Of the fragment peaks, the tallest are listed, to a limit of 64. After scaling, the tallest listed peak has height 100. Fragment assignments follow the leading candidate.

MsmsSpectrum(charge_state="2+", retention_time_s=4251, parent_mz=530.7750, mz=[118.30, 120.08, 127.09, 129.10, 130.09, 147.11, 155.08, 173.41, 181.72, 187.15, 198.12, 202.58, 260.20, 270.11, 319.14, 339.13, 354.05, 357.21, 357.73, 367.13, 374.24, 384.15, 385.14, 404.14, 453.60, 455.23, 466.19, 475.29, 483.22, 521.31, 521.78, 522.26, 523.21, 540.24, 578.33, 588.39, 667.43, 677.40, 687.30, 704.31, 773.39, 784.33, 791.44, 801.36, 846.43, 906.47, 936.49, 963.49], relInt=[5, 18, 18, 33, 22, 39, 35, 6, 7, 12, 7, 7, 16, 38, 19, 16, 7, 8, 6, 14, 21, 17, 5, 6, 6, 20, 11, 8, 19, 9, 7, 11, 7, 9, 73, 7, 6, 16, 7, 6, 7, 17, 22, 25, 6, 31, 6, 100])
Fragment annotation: 120.08 is immonium F, 127.09 is a2, 129.10 is y1-H2O, 130.09 is y1-NH3, 147.11 is y1, 155.08 is b2, 260.20 is y2, 270.11 is b3, 319.14 is int(GFN), 357.21 is y3-NH3, 367.13 is b4-NH3, 374.24 is y3, 384.15 is b4, 455.23 is a5, 466.19 is b5-NH3, 483.22 is b5, 521.31 is y4, 522.26 is prec-NH3^2+, 523.21 is b6-NH3, 540.24 is b6, 578.33 is y5, 677.40 is y6, 687.30 is b7, 784.33 is b8-NH3, 791.44 is y7, 801.36 is b8, 906.47 is y8, 963.49 is y9
Peptide call: PGDNVGFNIK
Conf.: 99%
Mods: none; Formula: C47H73N13O15; Monoisotopic mass: 1059.5349 Da; Mass error: +0.5 ppm; Explained intensity: 82%; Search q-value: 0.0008; Neutral mass: 1059.535 Da; Cleavage: one end was not made by the enzyme

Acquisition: The study's record names Ramazzottius varieornatus and Hypsibius exemplaris. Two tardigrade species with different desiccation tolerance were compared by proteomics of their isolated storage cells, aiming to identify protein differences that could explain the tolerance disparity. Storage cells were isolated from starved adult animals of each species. The sample: material: storage cells; treatment: starved 48 h. Enzyme used for proteolysis: trypsin. Spectra from Orbitrap Exploris 480, fragmentation method HCD.